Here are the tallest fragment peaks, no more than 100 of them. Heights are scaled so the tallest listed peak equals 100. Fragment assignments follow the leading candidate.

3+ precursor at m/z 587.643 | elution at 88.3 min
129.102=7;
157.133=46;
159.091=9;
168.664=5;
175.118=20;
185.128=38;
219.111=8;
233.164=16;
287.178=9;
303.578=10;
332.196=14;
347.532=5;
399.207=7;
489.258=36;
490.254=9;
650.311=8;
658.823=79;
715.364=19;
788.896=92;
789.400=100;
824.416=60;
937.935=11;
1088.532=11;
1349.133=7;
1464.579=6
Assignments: {"a2": 157.133, "imm(W)": 159.091, "y1": 175.118, "b2": 185.128, "internal AF": 219.111, "b3": 332.196, "y3": 489.258, "y10-17^2+": 650.311, "y10^2+": 658.823, "y11^2+": 715.364, "y12^2+": 788.896, "y12^2+ iso1": 789.400, "y13^2+": 824.416}
Sequence: IAFIPFSFLVDQWR + a sodium ion in place of a proton (+21.982 Da) (site open), probability 0.40
Observed mass: 1759.907 Da

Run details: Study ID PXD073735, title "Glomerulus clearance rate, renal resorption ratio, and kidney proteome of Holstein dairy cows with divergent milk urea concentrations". The origin of the sample is Bos taurus. The sample: strain: German Holstein; material: kidney cortex and medulla; medium: total mixed ration, 15% crude protein. Digestion was done with trypsin. Instrument of acquisition: Q Exactive HF.